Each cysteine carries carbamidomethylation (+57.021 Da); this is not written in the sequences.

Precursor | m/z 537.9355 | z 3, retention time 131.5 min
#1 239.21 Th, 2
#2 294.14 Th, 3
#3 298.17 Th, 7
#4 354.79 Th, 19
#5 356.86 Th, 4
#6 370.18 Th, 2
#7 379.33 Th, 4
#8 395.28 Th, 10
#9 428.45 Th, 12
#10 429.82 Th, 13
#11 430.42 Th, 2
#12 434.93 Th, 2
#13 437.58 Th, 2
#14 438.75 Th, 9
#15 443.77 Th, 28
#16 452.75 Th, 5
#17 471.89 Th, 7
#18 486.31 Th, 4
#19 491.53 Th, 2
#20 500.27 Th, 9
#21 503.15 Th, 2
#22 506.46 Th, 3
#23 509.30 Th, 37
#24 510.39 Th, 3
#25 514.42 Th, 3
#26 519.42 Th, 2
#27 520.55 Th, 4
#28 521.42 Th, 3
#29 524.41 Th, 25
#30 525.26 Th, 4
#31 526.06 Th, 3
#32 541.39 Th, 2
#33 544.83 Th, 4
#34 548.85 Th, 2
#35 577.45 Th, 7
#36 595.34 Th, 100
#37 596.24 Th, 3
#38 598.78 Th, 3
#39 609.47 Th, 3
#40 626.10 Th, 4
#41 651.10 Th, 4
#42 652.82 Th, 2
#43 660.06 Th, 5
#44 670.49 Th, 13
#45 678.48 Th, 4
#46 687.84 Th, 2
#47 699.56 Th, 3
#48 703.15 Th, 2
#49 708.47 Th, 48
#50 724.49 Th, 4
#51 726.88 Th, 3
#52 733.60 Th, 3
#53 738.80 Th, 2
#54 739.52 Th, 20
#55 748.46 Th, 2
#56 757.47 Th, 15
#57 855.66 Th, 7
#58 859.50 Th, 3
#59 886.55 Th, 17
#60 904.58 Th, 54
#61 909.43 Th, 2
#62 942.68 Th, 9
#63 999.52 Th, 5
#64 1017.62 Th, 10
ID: SPEQVESFLAETFK
Probability: 99%
Elemental formula: C73H110N16O25; Error: +1.2 ppm; Backbone bonds with an ion: 9 of 13; Species: Staphylococcus aureus; Order not fixed by the main ion series: S1-V5
Fragment assignments: y5 at 595.34 | b8 at 904.58 | y6 at 708.47 | b9 2+ at 509.30 | b8-H2O 2+ at 443.77 | y4 at 524.41 | b7-H2O at 739.52 | y6 2+ at 354.79 | b8-H2O at 886.55 | b7 at 757.47 | b6 at 670.49 | y7 2+ at 428.45 | y3 at 395.28 | b9 at 1017.62 | b9-H2O 2+ at 500.27 | y8 at 942.68 | y7 at 855.66 | y8 2+ at 471.89 | b12 2+ at 660.06 | y4 isotope at 525.26 | b7 2+ at 379.33 | b11 2+ at 609.47 | y5 isotope at 596.24 | b13 2+ at 733.60 | y4-H2O at 506.46 | b5 at 541.39

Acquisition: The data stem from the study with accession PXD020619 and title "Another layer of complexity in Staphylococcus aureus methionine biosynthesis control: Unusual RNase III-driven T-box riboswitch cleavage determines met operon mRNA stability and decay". Taxon: Staphylococcus aureus subsp. aureus str. Newman. Cleaved with trypsin. Tandem mass spectra were obtained by CID. Fragment tolerance: 0.5 m/z.